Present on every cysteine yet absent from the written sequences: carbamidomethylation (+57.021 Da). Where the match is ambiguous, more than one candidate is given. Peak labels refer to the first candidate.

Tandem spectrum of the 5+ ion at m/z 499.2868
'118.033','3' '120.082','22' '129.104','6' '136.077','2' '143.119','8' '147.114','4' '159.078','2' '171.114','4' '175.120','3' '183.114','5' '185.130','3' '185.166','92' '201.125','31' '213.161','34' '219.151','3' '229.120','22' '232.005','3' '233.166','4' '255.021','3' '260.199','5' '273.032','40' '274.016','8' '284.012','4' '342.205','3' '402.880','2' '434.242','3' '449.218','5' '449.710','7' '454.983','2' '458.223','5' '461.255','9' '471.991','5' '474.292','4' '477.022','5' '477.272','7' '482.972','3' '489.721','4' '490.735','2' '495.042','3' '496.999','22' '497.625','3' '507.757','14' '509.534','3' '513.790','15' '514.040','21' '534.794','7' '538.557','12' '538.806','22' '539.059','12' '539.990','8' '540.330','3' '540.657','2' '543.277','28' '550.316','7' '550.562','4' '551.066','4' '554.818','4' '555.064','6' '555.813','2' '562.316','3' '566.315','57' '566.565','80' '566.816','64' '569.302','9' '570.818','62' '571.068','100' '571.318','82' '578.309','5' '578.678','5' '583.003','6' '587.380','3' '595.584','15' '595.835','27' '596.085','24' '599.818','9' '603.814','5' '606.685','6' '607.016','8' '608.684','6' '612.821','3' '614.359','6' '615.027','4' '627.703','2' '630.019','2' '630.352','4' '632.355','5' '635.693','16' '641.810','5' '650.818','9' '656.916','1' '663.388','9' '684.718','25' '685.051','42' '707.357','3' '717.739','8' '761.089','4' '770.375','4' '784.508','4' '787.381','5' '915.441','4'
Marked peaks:
| m/z | ion |
|---|---|
| 185.166 | a2 |
| 685.051 | y17³⁺ isotope |
| 213.161 | b2 |
| 684.718 | y17³⁺ |
| 120.082 | immonium F |
| 635.693 | y16³⁺ |
| 717.739 | y18³⁺ |
| 607.016 | y15³⁺ isotope |
| 539.990 | y13³⁺ |
| 583.003 | y14³⁺ |
| 614.359 | y10²⁺ |
| 606.685 | y15³⁺ |
| 175.120 | y1 |
| 342.205 | b3 |
| 136.077 | immonium Y |
Best candidate: LVEVFSAEKVYM[+15.9949]VRLRNPLGR
Estimated confidence: strong, 90%
PTMs: oxidation on M12 | Error: +9.7 ppm | Matched intensity: 21% | Backbone bonds with an ion: 9 of 20 | Source protein: Calpain-6 (CAPN6, Q9Y6Q1) | Location: 268-288 | Neutral mass: 2491.398 Da

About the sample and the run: Sample origin: Homo sapiens. Proteolysis was carried out with trypsin. Precursors were fragmented using HCD.